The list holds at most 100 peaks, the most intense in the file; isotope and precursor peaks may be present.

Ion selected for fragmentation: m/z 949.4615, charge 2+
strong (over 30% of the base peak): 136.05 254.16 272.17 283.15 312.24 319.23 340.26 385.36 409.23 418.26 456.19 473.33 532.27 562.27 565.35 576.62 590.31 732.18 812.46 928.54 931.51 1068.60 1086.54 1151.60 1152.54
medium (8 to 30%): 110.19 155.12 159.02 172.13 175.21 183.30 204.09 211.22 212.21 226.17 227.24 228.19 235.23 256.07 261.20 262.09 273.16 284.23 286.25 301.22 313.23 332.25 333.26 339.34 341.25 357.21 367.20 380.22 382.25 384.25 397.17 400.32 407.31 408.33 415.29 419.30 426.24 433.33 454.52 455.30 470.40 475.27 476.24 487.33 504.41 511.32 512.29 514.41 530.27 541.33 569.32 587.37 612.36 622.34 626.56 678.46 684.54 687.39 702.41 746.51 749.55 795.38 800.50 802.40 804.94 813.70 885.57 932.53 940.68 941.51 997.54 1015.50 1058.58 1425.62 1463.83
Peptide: YFAAHPIQSAPQGGPGQTA - very high
Modified residues: none
Formula: C85H124N24O26
Intensity explained: 27%
Neutral mass: 1896.908 Da
Specificity: one end was not made by the enzyme
Order taken from the database: Y1-A3, A4-H5, P11-Q12, P15-G16, Q17-A19
What each peak is: 110.19: immonium H, 283.15: a2, 301.22: y3-18, 319.23: y3, 382.25: b3, 455.30: y5-18, 473.33: y5, 530.27: y6, 569.32: y7-18, 587.37: y7, 590.31: b5, 687.39: b6, 795.38: y9-17, 800.50: b7, 812.46: y9, 928.54: b8, 940.68: prec-18^2+, 997.54: b9-18, 1015.50: b9, 1058.58: a10, 1068.60: b10-18, 1086.54: b10, 1425.62: b14

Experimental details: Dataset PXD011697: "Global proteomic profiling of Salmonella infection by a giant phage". Organism: Salmonella phage SPN3US. Sample details: material: cells; medium: M9CA medium with glucose. Proteolysis was carried out with trypsin. Acquired on Orbitrap Fusion Lumos. MS2 resolution: low (0.5 m/z tolerance).